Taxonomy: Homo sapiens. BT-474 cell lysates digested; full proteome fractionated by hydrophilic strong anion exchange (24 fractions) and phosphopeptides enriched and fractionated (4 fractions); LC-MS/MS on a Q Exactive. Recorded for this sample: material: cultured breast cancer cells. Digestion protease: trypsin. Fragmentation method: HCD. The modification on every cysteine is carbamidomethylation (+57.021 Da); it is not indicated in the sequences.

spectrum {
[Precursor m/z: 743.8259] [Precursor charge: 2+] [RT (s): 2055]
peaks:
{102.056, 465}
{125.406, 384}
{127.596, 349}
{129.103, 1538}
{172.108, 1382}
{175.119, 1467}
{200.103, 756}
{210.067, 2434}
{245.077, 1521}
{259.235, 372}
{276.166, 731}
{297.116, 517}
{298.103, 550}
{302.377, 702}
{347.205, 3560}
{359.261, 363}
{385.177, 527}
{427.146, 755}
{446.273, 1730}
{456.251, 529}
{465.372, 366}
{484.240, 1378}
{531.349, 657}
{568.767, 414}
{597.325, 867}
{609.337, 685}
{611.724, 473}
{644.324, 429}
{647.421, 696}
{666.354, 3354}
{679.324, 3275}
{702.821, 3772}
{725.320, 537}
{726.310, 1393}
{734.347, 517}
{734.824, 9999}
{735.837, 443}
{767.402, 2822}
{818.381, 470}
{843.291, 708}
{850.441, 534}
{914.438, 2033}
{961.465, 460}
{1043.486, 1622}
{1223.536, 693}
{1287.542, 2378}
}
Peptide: QADEEM[Oxidation]TGYVATR [very high]
Precursor mass error: -2.2 ppm; Matched intensity: 55%; Bonds covered: 10 of 12; Measured neutral mass: 1485.637 Da; Residues whose order the peaks leave open: Q1-A2, D3-E4
Matched peaks: 102.056 is imm(E), 172.108 is a2, 175.119 is y1, 200.103 is b2, 245.077 is internal DE, 276.166 is y2, 298.103 is b3-NH3, 347.205 is y3, 427.146 is b4-NH3, 446.273 is y4, 609.337 is y5, 666.354 is y6, 734.824 is p-H2O(2+), 767.402 is y7, 850.441 is y8-CH4SO, 914.438 is y8, 1043.486 is y9